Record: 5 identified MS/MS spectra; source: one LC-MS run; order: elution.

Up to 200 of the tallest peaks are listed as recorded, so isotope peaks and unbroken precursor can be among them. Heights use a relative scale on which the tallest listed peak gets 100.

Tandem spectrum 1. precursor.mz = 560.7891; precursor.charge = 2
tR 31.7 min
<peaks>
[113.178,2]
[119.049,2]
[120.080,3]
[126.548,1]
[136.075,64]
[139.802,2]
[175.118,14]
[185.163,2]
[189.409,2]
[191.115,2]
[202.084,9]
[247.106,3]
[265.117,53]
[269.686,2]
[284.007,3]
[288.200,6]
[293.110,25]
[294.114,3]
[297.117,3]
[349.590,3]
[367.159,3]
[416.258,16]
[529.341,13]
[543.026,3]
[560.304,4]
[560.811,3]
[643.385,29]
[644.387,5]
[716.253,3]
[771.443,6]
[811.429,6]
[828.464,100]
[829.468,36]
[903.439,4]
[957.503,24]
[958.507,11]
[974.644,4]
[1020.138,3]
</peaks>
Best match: YEGQNLQLR, 99%
Matched peaks:
| m/z | ion |
|---|---|
| 175.12 | y1 |
| 288.20 | y2 |
| 416.26 | y3 |
| 529.34 | y4 |
| 643.39 | y5 |
| 771.44 | y6 |
| 828.46 | y7 |
| 957.50 | y8 |
| 293.11 | b2 |
| 811.43 | y7-NH3 |
| 265.12 | a2 |
| 136.08 | Y immonium |
| 294.11 | b2 13C |
| 644.39 | y5 13C |
| 829.47 | y7 13C |
| 958.51 | y8 13C |

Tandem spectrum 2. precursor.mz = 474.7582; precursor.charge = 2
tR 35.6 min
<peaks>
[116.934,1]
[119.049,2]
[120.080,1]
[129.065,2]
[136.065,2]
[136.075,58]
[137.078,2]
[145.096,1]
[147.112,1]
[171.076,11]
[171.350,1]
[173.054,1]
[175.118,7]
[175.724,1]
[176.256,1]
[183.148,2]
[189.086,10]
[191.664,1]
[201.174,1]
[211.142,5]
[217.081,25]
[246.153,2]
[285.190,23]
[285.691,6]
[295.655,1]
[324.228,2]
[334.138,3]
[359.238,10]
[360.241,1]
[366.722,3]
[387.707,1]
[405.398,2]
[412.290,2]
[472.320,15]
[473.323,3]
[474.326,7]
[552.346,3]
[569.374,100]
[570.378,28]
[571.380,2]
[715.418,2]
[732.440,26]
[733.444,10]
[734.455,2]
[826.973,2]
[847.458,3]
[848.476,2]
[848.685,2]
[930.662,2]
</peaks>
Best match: TDYPLIAR, 99%
Matched peaks:
| m/z | ion |
|---|---|
| 175.12 | y1 |
| 246.15 | y2 |
| 359.24 | y3 |
| 472.32 | y4 |
| 569.37 | y5 |
| 285.19 | y5^2 |
| 732.44 | y6 |
| 366.72 | y6^2 |
| 847.46 | y7 |
| 217.08 | b2 |
| 552.35 | y5-NH3 |
| 715.42 | y6-NH3 |
| 189.09 | a2 |
| 183.15 | int PL-CO |
| 211.14 | int PL |
| 324.23 | int PLI |
| 136.08 | Y immonium |
| 137.08 | Y immonium 13C |
| 285.69 | y5^2 13C |
| 360.24 | y3 13C |
| 473.32 | y4 13C |
| 570.38 | y5 13C |
| 571.38 | y5 13C2 |
| 733.44 | y6 13C |

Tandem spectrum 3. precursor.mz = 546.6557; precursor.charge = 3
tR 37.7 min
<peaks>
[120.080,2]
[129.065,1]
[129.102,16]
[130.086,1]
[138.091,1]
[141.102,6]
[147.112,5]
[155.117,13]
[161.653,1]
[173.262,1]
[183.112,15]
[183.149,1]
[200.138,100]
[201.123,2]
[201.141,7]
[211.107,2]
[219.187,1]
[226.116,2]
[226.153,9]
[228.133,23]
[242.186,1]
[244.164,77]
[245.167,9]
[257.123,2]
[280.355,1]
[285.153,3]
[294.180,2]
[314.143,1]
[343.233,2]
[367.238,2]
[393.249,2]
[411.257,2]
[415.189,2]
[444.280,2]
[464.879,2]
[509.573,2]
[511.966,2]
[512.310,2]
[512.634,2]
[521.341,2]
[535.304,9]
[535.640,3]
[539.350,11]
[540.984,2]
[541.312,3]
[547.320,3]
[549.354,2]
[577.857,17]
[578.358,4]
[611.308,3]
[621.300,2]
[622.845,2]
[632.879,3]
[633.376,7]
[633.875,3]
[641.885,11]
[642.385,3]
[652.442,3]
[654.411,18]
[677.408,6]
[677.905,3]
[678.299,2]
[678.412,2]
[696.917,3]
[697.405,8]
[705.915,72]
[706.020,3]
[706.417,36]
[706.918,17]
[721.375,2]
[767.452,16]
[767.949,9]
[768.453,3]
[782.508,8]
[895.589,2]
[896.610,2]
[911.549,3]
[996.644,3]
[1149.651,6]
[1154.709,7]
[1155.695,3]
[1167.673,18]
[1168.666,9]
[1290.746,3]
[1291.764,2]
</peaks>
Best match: NLGAQGTTLKPLTVPK, 99%
Matched peaks:
| m/z | ion |
|---|---|
| 147.11 | y1 |
| 244.16 | y2 |
| 343.23 | y3 |
| 444.28 | y4 |
| 654.41 | y6 |
| 782.51 | y7 |
| 895.59 | y8 |
| 996.64 | y9 |
| 549.35 | y10^2 |
| 1154.71 | y11 |
| 577.86 | y11^2 |
| 641.89 | y12^2 |
| 677.41 | y13^2 |
| 705.92 | y14^2 |
| 228.13 | b2 |
| 285.15 | b3 |
| 541.31 | b11^2 |
| 129.10 | y1-H2O |
| 130.09 | y1-NH3 |
| 226.15 | y2-H2O |
| 539.35 | y5-H2O |
| 632.88 | y12-H2O^2 |
| 633.38 | y12-NH3^2 |
| 696.92 | y14-H2O^2 |
| 697.41 | y14-NH3^2 |
| 211.11 | b2-NH3 |
| 200.14 | a2 |
| 540.98 | precursor-NH3^3 |
| 129.07 | int GA |
| 183.11 | int TV-H2O |
| 201.12 | int TV |
| 242.19 | int LK |
| 257.12 | int GAQ |
| 314.14 | int GAQG |
| 411.26 | int PLTV |
| 201.14 | a2 13C |
| 245.17 | y2 13C |
| 578.36 | y11^2 13C |
| 633.88 | y12-NH3^2 13C |
| 642.39 | y12^2 13C |
| 677.91 | y13^2 13C |
| 678.41 | y13^2 13C2 |
| 706.42 | y14^2 13C |
| 706.92 | y14^2 13C2 |

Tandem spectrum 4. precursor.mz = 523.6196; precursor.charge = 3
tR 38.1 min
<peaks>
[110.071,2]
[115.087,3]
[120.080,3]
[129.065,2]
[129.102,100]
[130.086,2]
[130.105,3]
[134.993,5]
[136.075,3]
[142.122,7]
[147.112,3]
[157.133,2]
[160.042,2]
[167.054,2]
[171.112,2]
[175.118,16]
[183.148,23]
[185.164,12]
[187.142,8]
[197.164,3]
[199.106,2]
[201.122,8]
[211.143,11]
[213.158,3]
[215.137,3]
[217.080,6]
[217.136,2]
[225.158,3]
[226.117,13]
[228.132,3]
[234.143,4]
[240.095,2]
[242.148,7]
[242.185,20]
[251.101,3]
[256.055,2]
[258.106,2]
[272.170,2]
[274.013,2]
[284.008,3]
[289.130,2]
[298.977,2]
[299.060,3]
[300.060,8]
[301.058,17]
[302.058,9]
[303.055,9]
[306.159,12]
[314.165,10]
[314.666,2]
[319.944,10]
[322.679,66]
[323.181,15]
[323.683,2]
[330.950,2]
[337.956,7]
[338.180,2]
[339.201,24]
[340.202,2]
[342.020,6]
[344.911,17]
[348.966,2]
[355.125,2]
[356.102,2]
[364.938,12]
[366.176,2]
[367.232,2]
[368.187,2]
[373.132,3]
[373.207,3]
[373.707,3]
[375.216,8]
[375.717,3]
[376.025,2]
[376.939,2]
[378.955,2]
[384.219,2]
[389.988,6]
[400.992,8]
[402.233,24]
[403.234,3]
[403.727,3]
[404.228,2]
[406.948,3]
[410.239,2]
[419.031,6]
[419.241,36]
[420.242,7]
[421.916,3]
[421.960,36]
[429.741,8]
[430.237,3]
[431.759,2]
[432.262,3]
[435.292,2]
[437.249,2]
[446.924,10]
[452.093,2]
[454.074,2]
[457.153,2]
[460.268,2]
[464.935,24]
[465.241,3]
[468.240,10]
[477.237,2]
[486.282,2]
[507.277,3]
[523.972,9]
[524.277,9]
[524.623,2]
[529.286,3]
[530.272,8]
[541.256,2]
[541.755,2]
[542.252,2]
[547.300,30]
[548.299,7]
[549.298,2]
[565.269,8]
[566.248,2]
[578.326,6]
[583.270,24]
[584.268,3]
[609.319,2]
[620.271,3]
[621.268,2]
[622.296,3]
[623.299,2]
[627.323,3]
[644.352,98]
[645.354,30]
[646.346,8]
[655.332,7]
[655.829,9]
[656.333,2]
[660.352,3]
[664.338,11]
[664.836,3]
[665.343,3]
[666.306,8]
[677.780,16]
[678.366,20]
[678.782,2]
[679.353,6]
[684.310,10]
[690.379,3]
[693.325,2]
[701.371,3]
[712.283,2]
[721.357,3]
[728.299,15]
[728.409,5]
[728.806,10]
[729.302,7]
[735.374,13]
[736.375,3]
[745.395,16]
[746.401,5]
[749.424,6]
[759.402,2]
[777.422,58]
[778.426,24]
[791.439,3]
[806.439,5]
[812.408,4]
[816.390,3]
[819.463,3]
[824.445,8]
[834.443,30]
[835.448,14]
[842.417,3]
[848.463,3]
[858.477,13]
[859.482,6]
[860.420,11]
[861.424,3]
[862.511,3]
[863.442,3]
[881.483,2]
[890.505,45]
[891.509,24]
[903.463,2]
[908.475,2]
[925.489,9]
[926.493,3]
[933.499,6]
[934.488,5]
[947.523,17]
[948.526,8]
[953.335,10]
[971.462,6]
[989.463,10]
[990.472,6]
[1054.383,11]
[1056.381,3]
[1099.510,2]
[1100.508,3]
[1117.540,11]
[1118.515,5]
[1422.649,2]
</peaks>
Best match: LKPLQEDTPQLMR, 99%
Matched peaks:
| m/z | ion |
|---|---|
| 175.12 | y1 |
| 306.16 | y2 |
| 419.24 | y3 |
| 547.30 | y4 |
| 644.35 | y5 |
| 322.68 | y5^2 |
| 745.40 | y6 |
| 373.21 | y6^2 |
| 860.42 | y7 |
| 989.46 | y8 |
| 1117.54 | y9 |
| 664.34 | y11^2 |
| 242.19 | b2 |
| 824.45 | b7 |
| 925.49 | b8 |
| 289.13 | y2-NH3 |
| 529.29 | y4-H2O |
| 530.27 | y4-NH3 |
| 627.32 | y5-NH3 |
| 314.17 | y5-NH3^2 |
| 842.42 | y7-H2O |
| 971.46 | y8-H2O |
| 1099.51 | y9-H2O |
| 1100.51 | y9-NH3 |
| 655.33 | y11-H2O^2 |
| 655.83 | y11-NH3^2 |
| 225.16 | b2-NH3 |
| 435.29 | b4-NH3 |
| 806.44 | b7-H2O |
| 403.73 | b7-H2O^2 |
| 908.48 | b8-NH3 |
| 339.20 | int PLQ |
| 355.13 | int QED-H2O |
| 373.13 | int QED |
| 468.24 | int PLQE |
| 583.27 | int PLQED |
| 314.67 | y5-NH3^2 13C |
| 323.18 | y5^2 13C |
| 323.68 | y5^2 13C2 |
| 340.20 | int PLQ 13C |
| 373.71 | y6^2 13C |
| 404.23 | b7-H2O^2 13C |
| 420.24 | y3 13C |
| 548.30 | y4 13C |
| 549.30 | y4 13C2 |
| 584.27 | int PLQED 13C |
| 645.35 | y5 13C |
| 656.33 | y11-NH3^2 13C |
| 664.84 | y11^2 13C |
| 665.34 | y11^2 13C2 |
| 746.40 | y6 13C |
| 861.42 | y7 13C |
| 926.49 | b8 13C |
| 990.47 | y8 13C |

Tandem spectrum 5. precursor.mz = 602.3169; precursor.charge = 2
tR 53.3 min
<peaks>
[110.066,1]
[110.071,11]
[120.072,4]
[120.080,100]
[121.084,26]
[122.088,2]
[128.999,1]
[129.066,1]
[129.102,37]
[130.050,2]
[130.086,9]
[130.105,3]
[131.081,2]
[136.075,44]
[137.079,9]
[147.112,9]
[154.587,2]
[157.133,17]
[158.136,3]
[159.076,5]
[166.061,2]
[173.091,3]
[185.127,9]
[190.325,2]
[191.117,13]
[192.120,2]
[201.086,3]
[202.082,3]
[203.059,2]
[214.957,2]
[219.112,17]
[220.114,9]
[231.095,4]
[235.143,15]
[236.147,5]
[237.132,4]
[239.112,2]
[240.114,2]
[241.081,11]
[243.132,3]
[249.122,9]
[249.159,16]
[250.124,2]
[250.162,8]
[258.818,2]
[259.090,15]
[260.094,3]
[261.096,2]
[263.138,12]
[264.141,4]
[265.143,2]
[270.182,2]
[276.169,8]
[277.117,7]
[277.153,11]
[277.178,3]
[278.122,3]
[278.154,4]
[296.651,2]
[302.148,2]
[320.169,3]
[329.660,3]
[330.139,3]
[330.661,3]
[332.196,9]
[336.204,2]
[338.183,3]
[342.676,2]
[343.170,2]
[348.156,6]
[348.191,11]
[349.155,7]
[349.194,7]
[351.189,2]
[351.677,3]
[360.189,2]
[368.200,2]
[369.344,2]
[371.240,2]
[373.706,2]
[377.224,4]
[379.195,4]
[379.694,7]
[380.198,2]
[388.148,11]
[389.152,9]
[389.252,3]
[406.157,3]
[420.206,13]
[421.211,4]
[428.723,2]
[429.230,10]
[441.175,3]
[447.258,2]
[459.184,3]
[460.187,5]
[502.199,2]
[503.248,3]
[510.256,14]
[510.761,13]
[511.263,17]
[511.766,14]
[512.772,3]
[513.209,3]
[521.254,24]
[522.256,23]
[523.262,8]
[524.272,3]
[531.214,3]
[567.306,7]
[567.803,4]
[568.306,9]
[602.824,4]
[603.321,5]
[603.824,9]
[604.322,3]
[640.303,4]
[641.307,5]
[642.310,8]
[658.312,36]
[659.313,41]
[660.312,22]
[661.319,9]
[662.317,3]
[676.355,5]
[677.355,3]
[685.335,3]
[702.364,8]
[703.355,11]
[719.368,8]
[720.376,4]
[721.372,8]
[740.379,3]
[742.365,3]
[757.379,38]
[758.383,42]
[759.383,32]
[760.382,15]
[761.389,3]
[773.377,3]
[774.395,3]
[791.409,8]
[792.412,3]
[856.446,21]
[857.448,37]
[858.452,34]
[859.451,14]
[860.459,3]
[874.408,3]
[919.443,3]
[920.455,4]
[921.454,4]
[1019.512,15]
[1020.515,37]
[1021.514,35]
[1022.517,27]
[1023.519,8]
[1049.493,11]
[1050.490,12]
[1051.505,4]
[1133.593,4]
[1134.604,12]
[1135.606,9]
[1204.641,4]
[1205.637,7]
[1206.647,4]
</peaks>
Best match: ALYVVHTSGEK, 99%
Matched peaks:
| m/z | ion |
|---|---|
| 147.11 | y1 |
| 420.21 | y4 |
| 521.25 | y5 |
| 658.31 | y6 |
| 329.66 | y6^2 |
| 757.38 | y7 |
| 379.20 | y7^2 |
| 856.45 | y8 |
| 428.72 | y8^2 |
| 1019.51 | y9 |
| 510.26 | y9^2 |
| 185.13 | b2 |
| 348.19 | b3 |
| 447.26 | b4 |
| 129.10 | y1-H2O |
| 130.09 | y1-NH3 |
| 503.25 | y5-H2O |
| 640.30 | y6-H2O |
| 157.13 | a2 |
| 320.17 | int VHT-H2O |
| 336.20 | int VVH |
| 338.18 | int VHT |
| 110.07 | H immonium |
| 136.08 | Y immonium |
| 130.11 | y1-H2O 13C |
| 137.08 | Y immonium 13C |
| 158.14 | a2 13C |
| 421.21 | y4 13C |
| 510.76 | y9^2 13C |

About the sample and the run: The sample derives from Homo sapiens. MS2 fragmentation method: HCD.